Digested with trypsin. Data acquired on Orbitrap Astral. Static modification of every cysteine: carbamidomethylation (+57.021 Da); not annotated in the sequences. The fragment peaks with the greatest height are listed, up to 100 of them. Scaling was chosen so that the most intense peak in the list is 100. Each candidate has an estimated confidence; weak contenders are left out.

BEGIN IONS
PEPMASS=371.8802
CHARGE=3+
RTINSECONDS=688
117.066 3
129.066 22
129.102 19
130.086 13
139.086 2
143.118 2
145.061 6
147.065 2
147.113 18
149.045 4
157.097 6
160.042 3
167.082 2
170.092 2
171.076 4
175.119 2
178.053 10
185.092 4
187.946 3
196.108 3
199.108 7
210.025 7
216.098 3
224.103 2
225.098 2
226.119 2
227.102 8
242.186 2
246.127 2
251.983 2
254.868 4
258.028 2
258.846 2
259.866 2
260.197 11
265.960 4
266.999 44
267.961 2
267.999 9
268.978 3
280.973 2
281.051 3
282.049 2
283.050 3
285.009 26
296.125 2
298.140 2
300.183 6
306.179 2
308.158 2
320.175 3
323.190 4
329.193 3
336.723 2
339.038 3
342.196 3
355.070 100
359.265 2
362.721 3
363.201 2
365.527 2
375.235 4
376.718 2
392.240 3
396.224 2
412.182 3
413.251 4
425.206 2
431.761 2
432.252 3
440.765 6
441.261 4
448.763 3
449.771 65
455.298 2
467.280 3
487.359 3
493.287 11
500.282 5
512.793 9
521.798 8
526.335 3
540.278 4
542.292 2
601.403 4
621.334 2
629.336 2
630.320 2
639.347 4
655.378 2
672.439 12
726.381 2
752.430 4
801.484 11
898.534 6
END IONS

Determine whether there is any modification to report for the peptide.
No.

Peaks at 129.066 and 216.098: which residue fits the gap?
Measured gap 87.032 versus residue mass 87.032: a match to serine (S).

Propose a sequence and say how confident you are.
#1 AGSPEANKVIK | 99%

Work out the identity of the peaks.
m/z 129.07: b2
m/z 129.10: y1-H2O
m/z 130.09: y1-NH3
m/z 147.11: y1
m/z 216.10: b3
m/z 242.19: y2-H2O
m/z 260.20: y2
m/z 298.14: internal-PEA
m/z 300.18: y8+++
m/z 329.19: y9+++
m/z 336.72: y6++
m/z 359.27: y3
m/z 392.24: y7-H2O++
m/z 412.18: internal-PEAN
m/z 413.25: internal-ANKV
m/z 440.77: y8-H2O++
m/z 441.26: y8-NH3++
m/z 449.77: y8++
m/z 455.30: internal-NKVI
m/z 487.36: y4
m/z 493.29: y9++
m/z 512.79: y10-H2O++
m/z 521.80: y10++
m/z 540.28: internal-PEANK
m/z 601.40: y5
m/z 639.35: internal-PEANKV
m/z 672.44: y6
m/z 801.48: y7
m/z 898.53: y8